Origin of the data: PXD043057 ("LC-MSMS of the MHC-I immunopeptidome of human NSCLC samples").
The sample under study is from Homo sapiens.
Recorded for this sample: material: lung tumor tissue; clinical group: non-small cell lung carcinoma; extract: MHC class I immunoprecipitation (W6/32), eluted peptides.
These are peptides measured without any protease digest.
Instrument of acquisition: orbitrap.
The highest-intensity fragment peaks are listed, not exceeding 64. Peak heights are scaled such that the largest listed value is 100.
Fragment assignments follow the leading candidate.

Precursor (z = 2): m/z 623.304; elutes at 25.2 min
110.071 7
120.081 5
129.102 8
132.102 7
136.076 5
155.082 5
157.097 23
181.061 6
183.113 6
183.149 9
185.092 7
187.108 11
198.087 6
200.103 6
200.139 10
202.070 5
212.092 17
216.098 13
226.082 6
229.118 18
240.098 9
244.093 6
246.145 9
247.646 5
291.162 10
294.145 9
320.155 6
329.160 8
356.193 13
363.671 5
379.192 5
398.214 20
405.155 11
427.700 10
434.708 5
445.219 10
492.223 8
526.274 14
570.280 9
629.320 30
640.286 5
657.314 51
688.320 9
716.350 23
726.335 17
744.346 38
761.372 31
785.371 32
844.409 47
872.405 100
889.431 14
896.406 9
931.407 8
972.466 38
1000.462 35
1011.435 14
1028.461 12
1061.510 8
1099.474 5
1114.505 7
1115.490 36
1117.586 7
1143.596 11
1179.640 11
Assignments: 132.102 y1, 246.145 y2, 1061.510 y9, 185.092 b2, 398.214 b4, 526.274 b5, 657.314 b6, 329.160 b6^2, 744.346 b7, 872.405 b8, 1000.462 b9, 1114.505 b10, 229.118 y2-NH3, 356.193 y3-H2O, 640.286 b6-NH3, 320.155 b6-H2O^2, 726.335 b7-H2O, 363.671 b7-H2O^2, 427.700 b8-H2O^2, 492.223 b9-NH3^2, 157.097 a2, 629.320 a6, 716.350 a7, 844.409 a8, 972.466 a9, 155.082 int PG, 198.087 int SQ-H2O, 216.098 int SQ, 570.280 int PGRQM
Match: SPGRQMSQQNL
ID confidence: very high, 99%
Elemental formula: C49H84N18O18S | Theoretical neutral mass: 1244.5932 Da | Intensity explained: 61% | Backbone bonds with an ion: 8 of 10 | Species: Homo sapiens | Precursor neutral mass: 1244.593 Da